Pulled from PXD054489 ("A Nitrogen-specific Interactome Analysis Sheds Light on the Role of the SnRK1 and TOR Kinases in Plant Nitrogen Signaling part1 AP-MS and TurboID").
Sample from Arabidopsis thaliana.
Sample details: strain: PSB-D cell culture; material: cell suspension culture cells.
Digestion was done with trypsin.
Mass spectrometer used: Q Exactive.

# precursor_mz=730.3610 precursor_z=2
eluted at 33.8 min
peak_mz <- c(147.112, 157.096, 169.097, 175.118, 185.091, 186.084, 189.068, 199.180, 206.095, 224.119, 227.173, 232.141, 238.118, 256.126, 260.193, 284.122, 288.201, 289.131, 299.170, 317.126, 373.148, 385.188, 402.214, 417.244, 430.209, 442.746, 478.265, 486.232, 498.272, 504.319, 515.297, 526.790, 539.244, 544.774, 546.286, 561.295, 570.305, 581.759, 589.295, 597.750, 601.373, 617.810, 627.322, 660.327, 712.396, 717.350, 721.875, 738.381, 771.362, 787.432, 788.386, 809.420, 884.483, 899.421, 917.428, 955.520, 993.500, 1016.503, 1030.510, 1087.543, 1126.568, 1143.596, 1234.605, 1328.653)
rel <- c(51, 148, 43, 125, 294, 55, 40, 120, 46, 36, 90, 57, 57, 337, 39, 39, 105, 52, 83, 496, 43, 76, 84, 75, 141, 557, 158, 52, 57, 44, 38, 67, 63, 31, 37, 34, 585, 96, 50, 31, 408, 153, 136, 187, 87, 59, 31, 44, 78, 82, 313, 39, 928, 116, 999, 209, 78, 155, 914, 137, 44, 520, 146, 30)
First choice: MGQLLEQNEELR
Reliability: secure
Mods: none
Elemental formula: C60H102N18O22S
Mass error: -4.3 ppm
Explained intensity: 45%
Backbone bonds with an ion: 10 of 11
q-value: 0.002
Observed mass: 1458.707 Da
Cleavage: one end was not made by the enzyme
Order not fixed by the main ion series: M1-G2
Interpreted peaks:
- y1, 175.12
- b2, 189.07
- internal LL-CO, 199.18
- internal LL, 227.17
- y2, 288.20
- a3, 289.13
- internal GQL, 299.17
- b3, 317.13
- a4, 402.21
- y3, 417.24
- b4, 430.21
- y4, 546.29
- y10-H2O^2+, 627.32
- y5, 660.33
- y6-NH3, 771.36
- y6, 788.39
- y7-H2O, 899.42
- y7, 917.43
- y8, 1030.51
- y9-NH3, 1126.57
- y9, 1143.60